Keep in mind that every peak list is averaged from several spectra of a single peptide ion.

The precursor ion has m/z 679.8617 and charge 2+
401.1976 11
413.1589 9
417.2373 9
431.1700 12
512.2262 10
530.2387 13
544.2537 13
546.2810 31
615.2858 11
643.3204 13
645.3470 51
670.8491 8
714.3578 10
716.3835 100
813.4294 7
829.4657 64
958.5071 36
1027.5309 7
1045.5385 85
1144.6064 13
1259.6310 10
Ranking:
* VN[+0.9840]VSELAVEELR	0.99
Molecular formula: C58H99N15O22; Bond coverage: 9 of 11; Protein match: Sucrose synthase 2 (SUS1, P49036); Residues: 105-116; Order taken from the database: E10-R12
Labelled peaks: b4 401.1976; y3 417.2373; int N[+0.9840]VSE 431.1700; b5-H2O 512.2262; b5 530.2387; y4 546.2810; b6 643.3204; y5 645.3470; parent-H2O^2 670.8491; b7 714.3578; y6 716.3835; b8 813.4294; y7 829.4657; y8 958.5071; y9-H2O 1027.5309; y9 1045.5385; y10 1144.6064; y11 1259.6310

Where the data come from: Material from Zea mays was analysed. The technique used to fragment the peptides was CID.